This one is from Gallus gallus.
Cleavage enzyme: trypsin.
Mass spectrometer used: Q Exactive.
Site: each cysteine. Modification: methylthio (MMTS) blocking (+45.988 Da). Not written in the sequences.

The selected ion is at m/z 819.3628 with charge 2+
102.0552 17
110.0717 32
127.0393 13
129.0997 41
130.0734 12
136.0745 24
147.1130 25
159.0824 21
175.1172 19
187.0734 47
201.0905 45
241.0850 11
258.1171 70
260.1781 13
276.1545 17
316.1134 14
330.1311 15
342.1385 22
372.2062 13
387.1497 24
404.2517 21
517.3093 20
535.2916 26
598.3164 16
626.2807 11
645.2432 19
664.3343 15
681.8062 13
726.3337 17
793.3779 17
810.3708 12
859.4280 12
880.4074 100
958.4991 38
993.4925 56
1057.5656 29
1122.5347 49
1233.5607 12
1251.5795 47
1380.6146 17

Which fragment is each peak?
147.1130 (y1 +K), 276.1545 (y2 +E), 404.2517 (y3 +K), 535.2916 (y4 +M), 664.3343 (y5 +E), 793.3779 (y6 +E), 880.4074 (y7 +S), 993.4925 (y8 +I), 1122.5347 (y9 +E), 1251.5795 (y10 +E), 1380.6146 (y11 +E), 726.3337 (y12 2+ +A), 187.0734 (b2 +AD), 387.1497 (b4 +AE), 645.2432 (b6 +EE), 1233.5607 (y10-H2O), 681.8062 (y11-H2O 2+), 316.1134 (int(DAE)), 330.1311 (int(AEE)), 102.0552 (imm(E))

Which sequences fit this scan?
{"ADAEEEISEEMKEK": "near certain, 99%"}

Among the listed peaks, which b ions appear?
b2, b4 and b6.

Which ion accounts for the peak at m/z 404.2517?
m/z 404.2517 is identified as y3, representing the last 3 residues (KEK), charge 1+.